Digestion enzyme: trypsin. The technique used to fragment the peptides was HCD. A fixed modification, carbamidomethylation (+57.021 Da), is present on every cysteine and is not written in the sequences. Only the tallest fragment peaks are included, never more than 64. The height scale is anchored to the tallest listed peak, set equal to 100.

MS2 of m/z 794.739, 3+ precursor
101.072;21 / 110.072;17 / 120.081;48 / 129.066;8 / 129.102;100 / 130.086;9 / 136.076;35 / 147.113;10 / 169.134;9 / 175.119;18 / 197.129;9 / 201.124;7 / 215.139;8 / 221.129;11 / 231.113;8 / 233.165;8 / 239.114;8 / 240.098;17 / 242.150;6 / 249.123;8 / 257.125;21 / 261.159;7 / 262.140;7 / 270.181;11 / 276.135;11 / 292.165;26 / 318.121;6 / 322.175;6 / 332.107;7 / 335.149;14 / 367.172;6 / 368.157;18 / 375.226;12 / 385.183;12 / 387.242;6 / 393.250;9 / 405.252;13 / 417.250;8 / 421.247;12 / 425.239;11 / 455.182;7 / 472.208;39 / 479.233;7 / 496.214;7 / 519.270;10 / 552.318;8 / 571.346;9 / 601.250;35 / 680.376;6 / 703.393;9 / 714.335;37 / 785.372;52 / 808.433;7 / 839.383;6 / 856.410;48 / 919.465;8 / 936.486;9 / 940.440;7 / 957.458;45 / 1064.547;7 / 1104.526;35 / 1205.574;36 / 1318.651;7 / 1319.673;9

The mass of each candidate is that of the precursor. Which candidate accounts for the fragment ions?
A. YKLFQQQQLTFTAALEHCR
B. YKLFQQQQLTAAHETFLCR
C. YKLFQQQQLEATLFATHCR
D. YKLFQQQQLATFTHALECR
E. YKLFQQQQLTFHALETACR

A: YKLFQQQQLTFTAALEHCR. b and y ions with a match: 19 for A, 12 for B, 12 for C, 12 for D and 14 for E.

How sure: 0.98
Labelled peaks: 101.072 = immonium Q, 110.072 = immonium H, 120.081 = immonium F, 136.076 = immonium Y, 175.119 = y1, 197.129 = int. LT-H2O, 215.139 = int. LT, 221.129 = int. TF-CO, 231.113 = int. TF-H2O, 233.165 = int. LF-CO, 242.150 = int. QL, 249.123 = int. TF, 257.125 = int. QQ, 261.159 = int. LF, 276.135 = int. FQ, 292.165 = b2, 318.121 = y2-NH3, 335.149 = y2, 385.183 = int. QQQ, 387.242 = b3-H2O, 405.252 = b3, 455.182 = y3-NH3, 472.208 = y3, 479.233 = y8²⁺, 552.318 = b4, 601.250 = y4, 680.376 = b5, 714.335 = y5, 785.372 = y6, 808.433 = b6, 839.383 = y7-NH3, 856.410 = y7, 919.465 = b7-NH3, 936.486 = b7, 957.458 = y8, 1064.547 = b8, 1104.526 = y9, 1205.574 = y10, 1318.651 = y11